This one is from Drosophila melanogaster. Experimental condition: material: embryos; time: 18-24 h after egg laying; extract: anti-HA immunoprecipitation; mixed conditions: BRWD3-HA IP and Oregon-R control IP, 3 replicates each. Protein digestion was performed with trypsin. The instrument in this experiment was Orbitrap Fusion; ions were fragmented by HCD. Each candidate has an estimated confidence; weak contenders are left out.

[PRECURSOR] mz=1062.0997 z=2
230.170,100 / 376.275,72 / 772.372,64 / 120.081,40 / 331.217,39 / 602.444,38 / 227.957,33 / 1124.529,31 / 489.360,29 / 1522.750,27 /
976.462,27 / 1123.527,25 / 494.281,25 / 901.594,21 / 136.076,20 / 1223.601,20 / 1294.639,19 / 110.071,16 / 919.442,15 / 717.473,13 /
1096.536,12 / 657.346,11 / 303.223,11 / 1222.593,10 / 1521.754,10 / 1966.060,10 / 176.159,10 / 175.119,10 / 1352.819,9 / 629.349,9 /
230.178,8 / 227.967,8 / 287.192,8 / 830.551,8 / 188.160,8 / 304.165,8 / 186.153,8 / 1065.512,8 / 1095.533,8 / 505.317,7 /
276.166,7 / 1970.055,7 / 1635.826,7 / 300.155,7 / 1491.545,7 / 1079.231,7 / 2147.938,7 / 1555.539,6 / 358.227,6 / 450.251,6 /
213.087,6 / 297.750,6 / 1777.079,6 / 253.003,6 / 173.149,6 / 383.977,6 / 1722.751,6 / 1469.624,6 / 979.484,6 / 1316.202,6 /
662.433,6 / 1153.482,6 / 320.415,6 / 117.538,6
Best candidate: [+229.1629]-TYYDFGFVALDIIK[+229.1629]
Estimated confidence: very strong, 99%
Formula: C98[13C]8H157N17[15N]2O26
Theoretical neutral mass: 2122.1756 Da
Backbone bonds with an ion: 13 of 13
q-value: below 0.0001
Protein: Titin (sls, Q9I7U4)
Organism: Drosophila melanogaster
Residues whose order the peaks leave open: none
Identified fragments:
120.081 → imm. F
136.076 → imm. Y
230.170 → cleaved tag
300.155 → internal-ALD
303.223 → a1+
304.165 → internal-GFV
331.217 → b1+
376.275 → y1+
489.360 → y2+
494.281 → b2+
602.444 → y3+
629.349 → a3+
657.346 → b3+
717.473 → y4+
772.372 → b4+
830.551 → y5+
901.594 → y6+
919.442 → b5+
976.462 → b6+
1095.533 → a7+
1123.527 → b7+
1124.529 → b7+ M+1
1222.593 → b8+
1521.754 → b11+